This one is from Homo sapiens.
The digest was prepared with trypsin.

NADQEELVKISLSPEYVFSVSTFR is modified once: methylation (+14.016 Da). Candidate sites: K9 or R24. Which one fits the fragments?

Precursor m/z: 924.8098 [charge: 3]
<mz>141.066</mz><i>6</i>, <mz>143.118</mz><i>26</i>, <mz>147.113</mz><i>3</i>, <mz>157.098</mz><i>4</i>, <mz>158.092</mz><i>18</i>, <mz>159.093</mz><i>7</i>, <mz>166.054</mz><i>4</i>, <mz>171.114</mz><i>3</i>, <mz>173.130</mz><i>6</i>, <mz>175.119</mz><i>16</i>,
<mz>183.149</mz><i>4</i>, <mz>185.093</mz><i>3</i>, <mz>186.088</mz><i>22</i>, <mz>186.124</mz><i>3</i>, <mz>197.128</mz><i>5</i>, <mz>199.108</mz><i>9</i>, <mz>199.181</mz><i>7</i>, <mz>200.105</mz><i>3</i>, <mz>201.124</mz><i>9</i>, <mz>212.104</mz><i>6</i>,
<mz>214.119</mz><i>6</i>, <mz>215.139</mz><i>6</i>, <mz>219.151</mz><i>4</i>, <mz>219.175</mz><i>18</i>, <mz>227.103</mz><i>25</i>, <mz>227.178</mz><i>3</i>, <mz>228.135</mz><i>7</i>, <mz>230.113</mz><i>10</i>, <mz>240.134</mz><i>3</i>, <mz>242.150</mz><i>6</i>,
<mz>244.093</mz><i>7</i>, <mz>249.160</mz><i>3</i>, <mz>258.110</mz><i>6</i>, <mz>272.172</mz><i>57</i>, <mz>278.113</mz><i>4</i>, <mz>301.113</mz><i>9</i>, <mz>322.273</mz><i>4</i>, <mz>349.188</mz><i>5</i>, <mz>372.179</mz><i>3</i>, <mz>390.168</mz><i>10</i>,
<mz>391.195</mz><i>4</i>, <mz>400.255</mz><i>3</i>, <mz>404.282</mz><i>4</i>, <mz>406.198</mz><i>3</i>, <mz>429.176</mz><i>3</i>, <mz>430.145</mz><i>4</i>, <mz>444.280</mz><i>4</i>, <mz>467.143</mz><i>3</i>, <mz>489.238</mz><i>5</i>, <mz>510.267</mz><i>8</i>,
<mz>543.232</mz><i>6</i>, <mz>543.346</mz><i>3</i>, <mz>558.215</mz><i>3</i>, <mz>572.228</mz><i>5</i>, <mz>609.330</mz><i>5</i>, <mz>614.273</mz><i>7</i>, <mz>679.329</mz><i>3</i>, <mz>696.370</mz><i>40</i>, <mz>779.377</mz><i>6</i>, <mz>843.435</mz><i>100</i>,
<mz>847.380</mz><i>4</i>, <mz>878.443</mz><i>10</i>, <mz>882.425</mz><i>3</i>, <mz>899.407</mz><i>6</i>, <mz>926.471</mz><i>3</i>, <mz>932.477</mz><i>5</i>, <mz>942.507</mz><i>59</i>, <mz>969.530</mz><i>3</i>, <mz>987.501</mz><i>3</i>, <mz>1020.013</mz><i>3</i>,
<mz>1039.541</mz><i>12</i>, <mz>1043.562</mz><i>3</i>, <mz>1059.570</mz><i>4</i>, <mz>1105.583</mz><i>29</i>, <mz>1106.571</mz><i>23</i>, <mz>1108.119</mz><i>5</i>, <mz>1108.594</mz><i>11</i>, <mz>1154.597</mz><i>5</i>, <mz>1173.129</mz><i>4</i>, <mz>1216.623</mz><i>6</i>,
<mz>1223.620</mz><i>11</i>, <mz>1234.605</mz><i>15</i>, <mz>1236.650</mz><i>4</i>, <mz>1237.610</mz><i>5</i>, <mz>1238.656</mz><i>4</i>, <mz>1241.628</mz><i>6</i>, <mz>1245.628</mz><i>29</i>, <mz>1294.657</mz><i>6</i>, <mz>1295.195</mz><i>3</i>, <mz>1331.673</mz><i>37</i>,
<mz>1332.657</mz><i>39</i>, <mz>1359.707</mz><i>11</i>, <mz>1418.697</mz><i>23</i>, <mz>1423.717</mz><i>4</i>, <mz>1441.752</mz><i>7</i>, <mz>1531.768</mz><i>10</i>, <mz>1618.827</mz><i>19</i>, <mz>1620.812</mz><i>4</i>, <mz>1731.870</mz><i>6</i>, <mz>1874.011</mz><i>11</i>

Supporting ion data: y6 at 696.370, y7 at 843.435 and y8 at 942.507. Fit: K9, not R24. NADQEELVK[Methyl]ISLSPEYVFSVSTFR, modified at K9.

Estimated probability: 90%
Fragment matches:
175.119	y1
510.267	y4
609.330	y5
696.370	y6
843.435	y7
942.507	y8
1105.583	y9
1234.605	y10
1331.673	y11
1418.697	y12
1531.768	y13
1618.827	y14
1731.870	y15
1874.011	y16
1043.562	y18^2
1108.119	y19^2
1236.650	y21^2
186.088	b2
301.113	b3
429.176	b4
558.215	b5
899.407	b8
1154.597	b10
1241.628	b11
1441.752	b13
679.329	y6-NH3
1216.623	y10-H2O
1223.620	b11-H2O
1423.717	b13-H2O
158.092	a2
157.098	int SP-CO
173.130	int IS-CO
185.093	int SP
199.108	int PE-CO
201.124	int IS
227.103	int PE
230.113	int QE-CO
244.093	int DQ
258.110	int QE
372.179	int EEL
390.168	int PEY